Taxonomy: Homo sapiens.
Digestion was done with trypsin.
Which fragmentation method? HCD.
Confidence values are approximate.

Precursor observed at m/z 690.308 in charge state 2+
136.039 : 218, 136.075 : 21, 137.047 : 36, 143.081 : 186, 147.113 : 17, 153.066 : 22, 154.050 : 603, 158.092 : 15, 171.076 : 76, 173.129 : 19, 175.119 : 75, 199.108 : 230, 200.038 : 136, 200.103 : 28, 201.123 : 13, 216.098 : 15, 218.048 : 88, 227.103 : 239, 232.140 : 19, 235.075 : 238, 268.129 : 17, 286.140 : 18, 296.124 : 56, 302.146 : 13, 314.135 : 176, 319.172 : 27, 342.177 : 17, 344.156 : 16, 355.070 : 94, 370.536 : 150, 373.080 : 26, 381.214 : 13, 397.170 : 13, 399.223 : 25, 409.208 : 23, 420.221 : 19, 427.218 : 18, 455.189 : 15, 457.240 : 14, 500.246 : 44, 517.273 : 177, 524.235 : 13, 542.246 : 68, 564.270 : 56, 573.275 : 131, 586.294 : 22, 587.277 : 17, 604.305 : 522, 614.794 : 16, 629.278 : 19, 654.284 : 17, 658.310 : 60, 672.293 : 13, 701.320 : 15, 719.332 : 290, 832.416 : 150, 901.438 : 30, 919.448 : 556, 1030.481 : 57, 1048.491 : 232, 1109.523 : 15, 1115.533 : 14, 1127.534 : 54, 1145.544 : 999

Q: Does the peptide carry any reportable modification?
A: Yes, namely oxidation on M2.

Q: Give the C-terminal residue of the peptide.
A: Arginine, R.

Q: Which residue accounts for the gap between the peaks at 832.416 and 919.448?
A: Taking the difference yields 87.032, in agreement with serine (S), residue mass 87.032.

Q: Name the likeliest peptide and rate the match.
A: SM(ox)PESLDSPTSGR
Assignment confidence: very strong, 99%

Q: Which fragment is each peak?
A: 158.092 (y1-NH3); 171.076 (b2-CH4SO); 173.129 (int. SL-CO); 175.119 (y1); 199.108 (int. PT); 201.123 (int. SL); 227.103 (int. PE); 232.140 (y2); 235.075 (b2); 268.129 (b3-CH4SO); 286.140 (int. SPT); 296.124 (int. PES-H2O); 302.146 (y3-NH3); 314.135 (int. PES); 319.172 (y3); 397.170 (b4-CH4SO); 420.221 (y4); 427.218 (int. PESL); 500.246 (y5-NH3); 517.273 (y5); 542.246 (int. PESLD); 564.270 (y11-H2O++); 573.275 (y11++); 586.294 (y6-H2O); 587.277 (y6-NH3); 604.305 (y6); 629.278 (int. PESLDS); 658.310 (precursor-CH4SO++); 701.320 (y7-H2O); 719.332 (y7); 832.416 (y8); 901.438 (y9-H2O); 919.448 (y9); 1030.481 (y10-H2O); 1048.491 (y10); 1127.534 (y11-H2O); 1145.544 (y11)

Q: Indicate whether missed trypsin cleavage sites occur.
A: Zero missed sites.